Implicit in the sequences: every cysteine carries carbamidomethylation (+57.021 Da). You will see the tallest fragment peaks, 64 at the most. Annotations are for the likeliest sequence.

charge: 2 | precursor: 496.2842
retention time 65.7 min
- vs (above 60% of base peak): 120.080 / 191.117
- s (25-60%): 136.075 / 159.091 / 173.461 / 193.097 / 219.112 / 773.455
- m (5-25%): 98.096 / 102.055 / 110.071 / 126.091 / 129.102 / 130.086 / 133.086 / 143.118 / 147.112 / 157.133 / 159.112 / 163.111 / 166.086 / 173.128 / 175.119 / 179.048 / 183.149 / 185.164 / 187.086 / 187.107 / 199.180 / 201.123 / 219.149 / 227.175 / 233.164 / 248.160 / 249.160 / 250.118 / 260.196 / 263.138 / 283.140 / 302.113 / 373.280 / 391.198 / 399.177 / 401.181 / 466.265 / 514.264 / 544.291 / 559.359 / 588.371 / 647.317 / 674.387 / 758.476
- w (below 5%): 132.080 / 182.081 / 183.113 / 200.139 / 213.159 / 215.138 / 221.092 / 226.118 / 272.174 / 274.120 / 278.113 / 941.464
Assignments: y1 +K (147.11), y2 +I (260.20), y3 +I (373.28), y4 +W (559.36), y5 +D (674.39), y6 +V (773.46), b2 +AF (219.11), y1-H2O (129.10), y1-NH3 (130.09), a2 (191.12), II-CO internal (199.18), II internal (227.18), DW-CO internal (274.12), DW internal (302.11), VDW internal (401.18), VDWI internal (514.26), imm. F (120.08), imm. W (159.09)
Best match: AFVDWIIK [0.99]
PTMs: none
Precursor error: -0.0 ppm
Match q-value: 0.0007
Observed mass: 990.554 Da
Stretches of unproven order: A1-F2

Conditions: The peptides result from digestion with trypsin. Data were collected with HCD fragmentation on Orbitrap Fusion.